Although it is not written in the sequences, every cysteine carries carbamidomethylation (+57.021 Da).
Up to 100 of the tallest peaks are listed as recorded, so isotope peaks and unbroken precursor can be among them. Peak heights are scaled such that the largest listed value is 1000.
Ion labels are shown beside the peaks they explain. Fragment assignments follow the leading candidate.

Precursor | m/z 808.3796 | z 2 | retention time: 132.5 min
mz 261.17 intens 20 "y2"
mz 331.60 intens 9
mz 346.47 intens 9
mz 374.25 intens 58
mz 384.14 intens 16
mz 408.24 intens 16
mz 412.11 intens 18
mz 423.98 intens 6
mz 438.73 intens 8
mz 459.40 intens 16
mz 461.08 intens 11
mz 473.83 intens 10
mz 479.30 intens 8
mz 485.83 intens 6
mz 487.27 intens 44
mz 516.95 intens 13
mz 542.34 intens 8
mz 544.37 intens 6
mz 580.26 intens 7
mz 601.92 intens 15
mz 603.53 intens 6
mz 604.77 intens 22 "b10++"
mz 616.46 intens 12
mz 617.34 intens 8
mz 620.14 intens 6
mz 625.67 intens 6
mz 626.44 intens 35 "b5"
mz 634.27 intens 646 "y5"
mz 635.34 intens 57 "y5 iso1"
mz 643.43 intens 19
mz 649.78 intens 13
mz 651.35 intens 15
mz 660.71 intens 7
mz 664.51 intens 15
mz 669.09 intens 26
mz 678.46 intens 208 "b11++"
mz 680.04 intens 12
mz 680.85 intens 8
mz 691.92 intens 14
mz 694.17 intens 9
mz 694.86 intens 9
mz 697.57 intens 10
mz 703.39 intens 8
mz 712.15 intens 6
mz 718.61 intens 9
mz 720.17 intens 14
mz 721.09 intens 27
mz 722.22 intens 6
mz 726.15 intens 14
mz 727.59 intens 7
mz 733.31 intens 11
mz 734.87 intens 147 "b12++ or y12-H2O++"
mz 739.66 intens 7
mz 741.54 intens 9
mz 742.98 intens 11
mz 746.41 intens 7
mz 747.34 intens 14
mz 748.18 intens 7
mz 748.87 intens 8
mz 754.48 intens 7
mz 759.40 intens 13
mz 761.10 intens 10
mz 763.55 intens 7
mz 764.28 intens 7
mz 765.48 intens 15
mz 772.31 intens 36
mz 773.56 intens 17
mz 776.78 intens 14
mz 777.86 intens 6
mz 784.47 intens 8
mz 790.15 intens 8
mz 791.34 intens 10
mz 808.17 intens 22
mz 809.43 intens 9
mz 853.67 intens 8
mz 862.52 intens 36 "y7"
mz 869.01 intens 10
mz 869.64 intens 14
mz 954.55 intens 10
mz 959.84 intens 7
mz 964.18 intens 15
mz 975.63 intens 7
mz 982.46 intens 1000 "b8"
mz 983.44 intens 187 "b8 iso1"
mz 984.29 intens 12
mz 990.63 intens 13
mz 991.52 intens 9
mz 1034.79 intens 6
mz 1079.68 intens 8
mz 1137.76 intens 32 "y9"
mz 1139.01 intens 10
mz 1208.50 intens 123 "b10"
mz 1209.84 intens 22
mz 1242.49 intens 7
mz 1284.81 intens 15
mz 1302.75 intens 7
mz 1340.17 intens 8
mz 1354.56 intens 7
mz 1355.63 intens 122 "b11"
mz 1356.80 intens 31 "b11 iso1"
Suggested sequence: [Acetyl]-SDSFFKDIPEFLE 99%
Modifications: acetylation on the N-terminus; Molecular formula: C76H106N14O25; Bonds covered: 6 of 12; Protein match: Uncharacterized protein C31F10.16 (SPBC31F10.16, P87317); Protein positions: 2-14; Taxon: Schizosaccharomyces pombe; Order not fixed by the main ion series: S1-F4, D7-I8, P9-E10, L12-E13

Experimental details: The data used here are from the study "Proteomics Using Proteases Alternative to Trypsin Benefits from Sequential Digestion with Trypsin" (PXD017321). The specimen is from Schizosaccharomyces pombe OY26. Sample conditions: strain: oy26; material: whole cell lysate; extract: in-gel digest with GluC. The digest was prepared with Glu-C. The mass spectrometer used was LTQ Orbitrap Elite, with CID as the fragmentation method. Fragment tolerance: 0.5 m/z.